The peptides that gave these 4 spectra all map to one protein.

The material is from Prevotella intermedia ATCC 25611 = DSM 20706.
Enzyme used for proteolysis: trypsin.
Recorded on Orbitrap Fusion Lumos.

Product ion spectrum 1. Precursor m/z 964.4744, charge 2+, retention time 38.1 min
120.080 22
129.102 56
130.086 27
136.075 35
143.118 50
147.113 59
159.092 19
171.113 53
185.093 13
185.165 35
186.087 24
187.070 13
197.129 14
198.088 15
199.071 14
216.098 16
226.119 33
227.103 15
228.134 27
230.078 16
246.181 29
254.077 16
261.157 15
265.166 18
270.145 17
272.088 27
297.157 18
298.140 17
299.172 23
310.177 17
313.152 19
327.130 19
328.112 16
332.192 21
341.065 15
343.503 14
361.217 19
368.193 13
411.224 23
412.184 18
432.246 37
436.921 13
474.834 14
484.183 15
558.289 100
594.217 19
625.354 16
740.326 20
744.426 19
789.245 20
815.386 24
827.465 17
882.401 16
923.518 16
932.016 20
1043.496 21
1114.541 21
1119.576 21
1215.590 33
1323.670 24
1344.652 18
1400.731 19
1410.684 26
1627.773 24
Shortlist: {"LVQGWETADIEQPEANK": "confident"}
Assigned peaks: y5 = 558.289, y1 = 147.113, y1-H2O = 129.102, a2 = 185.165, y11 = 1215.590, y1-NH3 = 130.086, y7 = 815.386, y10 = 1114.541, y9 = 1043.496, y3 = 332.192, imm. W = 159.092, int PEAN = 412.184, y12 = 1344.652, int PEA = 298.140, y2 = 261.157

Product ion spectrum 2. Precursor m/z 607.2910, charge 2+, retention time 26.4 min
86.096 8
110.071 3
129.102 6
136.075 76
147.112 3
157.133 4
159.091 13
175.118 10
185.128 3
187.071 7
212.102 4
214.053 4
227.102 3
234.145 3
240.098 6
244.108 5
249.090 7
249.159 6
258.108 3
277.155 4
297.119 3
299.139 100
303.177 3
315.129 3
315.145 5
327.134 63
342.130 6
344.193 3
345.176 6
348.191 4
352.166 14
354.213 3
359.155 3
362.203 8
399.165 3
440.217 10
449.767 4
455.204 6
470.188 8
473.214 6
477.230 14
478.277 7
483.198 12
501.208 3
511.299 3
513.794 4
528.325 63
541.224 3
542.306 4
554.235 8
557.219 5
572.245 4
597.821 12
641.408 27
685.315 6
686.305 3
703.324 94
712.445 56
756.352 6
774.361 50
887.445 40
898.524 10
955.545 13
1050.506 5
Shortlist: {"YYIAPEDQSK": "confident"}
Assigned peaks: a2 = 299.139, y6 = 703.324, imm. Y = 136.075, b2 = 327.134, y7 = 774.361, y8 = 887.445, y6++ = 352.166, y4 = 477.230, b3 = 440.217, int PEDQ = 470.188, imm. L/I = 86.096, y3 = 362.203, y3-NH3 = 345.176, y7-H2O = 756.352, y1-H2O = 129.102, int YI-CO = 249.159, int PED = 342.130, y6-H2O = 685.315, int PEDQS = 557.219, y9 = 1050.506, int YI = 277.155, int YIA = 348.191, int IA-CO = 157.133, y3-H2O = 344.193, y2 = 234.145, y1 = 147.112, int PE = 227.102, int IA = 185.128
Further peaks fit a co-eluting peptide: EGAGWALPQKR, charge 2, m/z 606.83; its peaks: y1 = 175.118, b2 = 187.071, b3 = 258.108, b4 = 315.129, b5 = 501.208, y4 = 528.325, b6 = 572.245, y5 = 641.408, y6 = 712.445, y7 = 898.524, y8 = 955.545

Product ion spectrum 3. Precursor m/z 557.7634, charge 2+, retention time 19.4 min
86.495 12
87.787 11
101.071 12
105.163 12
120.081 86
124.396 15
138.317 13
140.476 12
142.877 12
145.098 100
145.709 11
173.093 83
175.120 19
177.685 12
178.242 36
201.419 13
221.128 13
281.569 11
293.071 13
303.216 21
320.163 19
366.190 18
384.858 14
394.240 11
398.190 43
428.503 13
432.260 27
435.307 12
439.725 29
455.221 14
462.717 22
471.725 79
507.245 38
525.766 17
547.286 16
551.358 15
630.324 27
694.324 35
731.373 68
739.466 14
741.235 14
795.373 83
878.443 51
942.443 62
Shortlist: {"TAFTM(ox)DEKR": "confident"}
Assigned peaks: a2 = 145.098, imm. F = 120.081, b2 = 173.093, y6 = 795.373, y7++ = 471.725, y6-CH4SO = 731.373, y7 = 942.443, y7-CH4SO = 878.443, y6++ = 398.190, y8++ = 507.245, y5 = 694.324, y7-CH4SO++ = 439.725, y3 = 432.260, y5-CH4SO = 630.324, y7-H2O++ = 462.717, y2 = 303.216, b3 = 320.163, y1 = 175.120, y6-CH4SO++ = 366.190, p-CH4SO++ = 525.766, y4 = 547.286

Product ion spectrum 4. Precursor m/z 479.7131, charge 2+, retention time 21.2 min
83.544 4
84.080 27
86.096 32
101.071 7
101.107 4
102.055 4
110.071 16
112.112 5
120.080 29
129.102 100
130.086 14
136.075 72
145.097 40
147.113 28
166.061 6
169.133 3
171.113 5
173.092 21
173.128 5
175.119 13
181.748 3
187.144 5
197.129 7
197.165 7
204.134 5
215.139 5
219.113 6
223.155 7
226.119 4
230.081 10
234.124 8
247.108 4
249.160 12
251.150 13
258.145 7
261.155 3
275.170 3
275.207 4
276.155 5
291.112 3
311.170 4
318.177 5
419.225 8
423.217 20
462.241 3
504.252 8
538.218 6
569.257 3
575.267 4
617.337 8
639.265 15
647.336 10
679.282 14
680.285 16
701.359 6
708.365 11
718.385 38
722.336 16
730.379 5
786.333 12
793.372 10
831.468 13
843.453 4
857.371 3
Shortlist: {"TAFTM(ox)DEK": "confident"}
Assigned peaks: y1-H2O = 129.102, a2 = 145.097, imm. F = 120.080, y1 = 147.113, imm. K-NH3 = 84.080, b2 = 173.092, y6-CH4SO = 722.336, y5 = 639.265, y1-NH3 = 130.086, y6 = 786.333, y7-CH4SO = 793.372, y2-H2O = 258.145, y4 = 538.218, y2 = 276.155, imm. K = 101.107, imm. E = 102.055, y5-CH4SO = 575.267, y7 = 857.371

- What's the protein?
  Valine--tRNA ligase (valS, A0A2A6EC74).

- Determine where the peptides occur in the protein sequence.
  TAFTMDEK (141-148), TAFTMDEKR (141-149), YYIAPEDQSK (202-211), LVQGWETADIEQPEANK (613-629).

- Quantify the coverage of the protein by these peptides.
  Covered: 36 of 897 residues = 4%.